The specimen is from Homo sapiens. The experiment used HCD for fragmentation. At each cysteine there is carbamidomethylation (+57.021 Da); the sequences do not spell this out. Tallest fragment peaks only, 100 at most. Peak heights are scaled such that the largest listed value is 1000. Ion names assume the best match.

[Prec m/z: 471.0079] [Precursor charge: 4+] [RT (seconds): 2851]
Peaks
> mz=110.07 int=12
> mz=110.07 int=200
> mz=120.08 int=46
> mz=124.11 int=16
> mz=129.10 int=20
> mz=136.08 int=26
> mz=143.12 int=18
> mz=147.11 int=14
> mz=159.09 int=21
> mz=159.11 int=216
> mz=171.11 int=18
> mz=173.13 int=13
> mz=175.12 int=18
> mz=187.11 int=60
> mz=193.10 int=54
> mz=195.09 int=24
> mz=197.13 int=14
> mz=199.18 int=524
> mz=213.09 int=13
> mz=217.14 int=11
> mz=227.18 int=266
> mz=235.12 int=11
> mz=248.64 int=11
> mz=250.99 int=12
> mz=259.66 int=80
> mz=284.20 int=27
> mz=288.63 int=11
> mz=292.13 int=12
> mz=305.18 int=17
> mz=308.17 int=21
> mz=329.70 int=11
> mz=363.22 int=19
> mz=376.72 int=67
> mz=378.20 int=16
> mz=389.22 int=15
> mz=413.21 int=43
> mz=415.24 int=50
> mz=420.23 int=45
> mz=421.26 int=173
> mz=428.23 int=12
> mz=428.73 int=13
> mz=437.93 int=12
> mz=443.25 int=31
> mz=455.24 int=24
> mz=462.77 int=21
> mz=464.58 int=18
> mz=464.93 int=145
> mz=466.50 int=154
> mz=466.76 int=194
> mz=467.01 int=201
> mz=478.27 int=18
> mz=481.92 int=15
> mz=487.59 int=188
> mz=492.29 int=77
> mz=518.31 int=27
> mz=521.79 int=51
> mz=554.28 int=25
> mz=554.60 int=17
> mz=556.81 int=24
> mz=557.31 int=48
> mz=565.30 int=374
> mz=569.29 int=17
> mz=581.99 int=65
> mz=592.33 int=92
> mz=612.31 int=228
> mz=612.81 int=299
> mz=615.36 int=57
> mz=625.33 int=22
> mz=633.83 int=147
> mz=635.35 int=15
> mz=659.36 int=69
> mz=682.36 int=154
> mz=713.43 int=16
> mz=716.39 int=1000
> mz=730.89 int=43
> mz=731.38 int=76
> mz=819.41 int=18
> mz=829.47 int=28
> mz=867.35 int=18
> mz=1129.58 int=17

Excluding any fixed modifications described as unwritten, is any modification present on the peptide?
No, nothing to report.

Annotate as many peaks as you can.
H immonium (110.07), W immonium (159.09), y1 (175.12), y4+++ (187.11), b2 (195.09), b5++ (259.66), internal GLL (284.20), b3 (308.17), b7++ (376.72), y6-NH3++ (413.21), b8++ (420.23), b4 (421.26), y11+++ (455.24), parent-H2O++++ (466.50), parent-NH3++++ (466.76), parent-NH3++++ isotope (467.01), y7++ (478.27), y12+++ (487.59), b5 (518.31), y8++ (521.79), y9++ (565.30), y15+++ (581.99), b6 (615.36), y10++ (633.83), y11++ (682.36), y12++ (730.89), y12++ isotope (731.38)

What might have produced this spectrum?
HGLLPPHSSLPWMRPR [99%]